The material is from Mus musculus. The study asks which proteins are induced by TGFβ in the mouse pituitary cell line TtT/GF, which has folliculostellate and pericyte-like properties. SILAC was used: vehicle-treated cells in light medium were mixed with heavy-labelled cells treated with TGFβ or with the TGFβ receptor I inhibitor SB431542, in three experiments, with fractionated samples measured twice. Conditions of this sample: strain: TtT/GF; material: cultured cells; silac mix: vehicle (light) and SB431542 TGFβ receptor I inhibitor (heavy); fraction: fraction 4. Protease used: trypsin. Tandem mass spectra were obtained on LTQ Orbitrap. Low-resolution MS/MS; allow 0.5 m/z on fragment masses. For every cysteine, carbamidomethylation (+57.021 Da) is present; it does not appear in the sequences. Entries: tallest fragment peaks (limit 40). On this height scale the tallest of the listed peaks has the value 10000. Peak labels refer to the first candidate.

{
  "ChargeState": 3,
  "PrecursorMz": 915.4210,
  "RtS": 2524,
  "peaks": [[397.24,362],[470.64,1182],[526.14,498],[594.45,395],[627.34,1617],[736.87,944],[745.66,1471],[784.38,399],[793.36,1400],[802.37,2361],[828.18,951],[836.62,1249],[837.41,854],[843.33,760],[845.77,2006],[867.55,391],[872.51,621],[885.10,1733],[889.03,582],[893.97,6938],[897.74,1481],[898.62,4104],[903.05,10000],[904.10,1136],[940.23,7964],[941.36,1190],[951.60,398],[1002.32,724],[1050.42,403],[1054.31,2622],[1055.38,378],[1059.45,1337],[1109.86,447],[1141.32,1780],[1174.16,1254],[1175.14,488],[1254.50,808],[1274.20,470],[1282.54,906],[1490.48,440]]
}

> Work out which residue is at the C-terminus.
R, arginine.

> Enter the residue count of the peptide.
It has 25 residues.

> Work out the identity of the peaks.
{"397.24": "y3", "470.64": "y8^2", "526.14": "y4", "594.45": "b5", "627.34": "y5", "736.87": "b14-H2O^2", "745.66": "b14^2", "802.37": "b15^2", "845.77": "b16^2", "893.97": "b17-H2O^2", "903.05": "b17^2", "940.23": "y8", "941.36": "y8 M+1", "951.60": "b18^2", "1002.32": "b9", "1050.42": "b20-H2O^2", "1054.31": "y9", "1055.38": "y9 M+1", "1059.45": "b10 or b20^2", "1109.86": "b21^2", "1141.32": "y10", "1254.50": "y11", "1282.54": "b24^2 or y24-H2O^2", "1490.48": "b14"}

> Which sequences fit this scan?
R(+6)GPNYTSGYGTNSELSNPSETESER(+6)
Confidence: firm, 99%

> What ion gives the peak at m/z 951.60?
The peak at m/z 951.60 comes from b18^2, that is, the first 18 residues (RGPNYTSGYGTNSELSNP), charge 2+.

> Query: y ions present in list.
y3, y4, y5, y8, y9, y10 and y11.

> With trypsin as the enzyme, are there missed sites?
Missed cleavages: none.